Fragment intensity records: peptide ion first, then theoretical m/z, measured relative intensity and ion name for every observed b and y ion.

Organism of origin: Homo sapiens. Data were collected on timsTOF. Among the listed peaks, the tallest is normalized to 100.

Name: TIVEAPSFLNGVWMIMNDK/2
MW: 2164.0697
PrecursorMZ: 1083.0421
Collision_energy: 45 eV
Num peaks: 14
215.139 65 b2+
314.207 77 b3+
443.250 100 b4+
507.223 30 y4+
514.287 45 b5+
620.307 47 y5+
698.372 69 b7+
845.440 18 b8+
937.427 22 y7+
958.524 35 b9+
1036.495 17 y8+
1207.560 21 y10+
1228.657 42 b12+
1414.737 31 b13+

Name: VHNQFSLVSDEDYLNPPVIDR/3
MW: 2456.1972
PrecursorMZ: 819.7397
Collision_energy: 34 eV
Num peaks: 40
237.135 18 b2+
290.146 30 y2+
300.179 34 y5++
348.706 41 y6++
403.230 31 y3+
405.727 8 y7++
462.269 25 y8++
479.236 10 b4+
506.764 12 b9++
543.801 27 y9++
564.278 15 b10++
599.351 14 y5+
626.305 19 b5+
628.799 12 b11++
686.312 18 b12++
696.404 100 y6+
713.337 18 b6+
766.865 23 y13++
767.844 39 b13++
810.447 25 y7+
816.399 19 y14++
824.386 10 b14++
826.421 11 b7+
881.408 13 b15++
916.457 11 y16++
923.531 9 y8+
925.489 23 b8+
929.934 13 b16++
978.460 7 b17++
1012.521 12 b9+
1086.594 12 y9+
1111.042 4 y19++
1127.548 14 b10+
1201.621 18 y10+
1256.591 8 b11+
1330.664 10 y11+
1371.618 10 b12+
1532.723 12 y13+
1534.681 6 b13+
1647.765 8 b14+

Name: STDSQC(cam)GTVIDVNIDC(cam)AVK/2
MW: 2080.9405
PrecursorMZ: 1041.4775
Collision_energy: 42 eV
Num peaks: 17
477.249 59 y4+
519.205 38 b5+
592.276 63 y5+
679.235 78 b6+
819.403 81 y7+
837.304 35 b8+
918.471 44 y8+
936.373 71 b9+
1033.498 100 y9+
1049.457 82 b10+
1146.582 37 y10+
1245.651 33 y11+
1263.552 50 b12+
1346.698 57 y12+
1403.720 64 y13+
1490.679 46 b14+
1605.706 39 b15+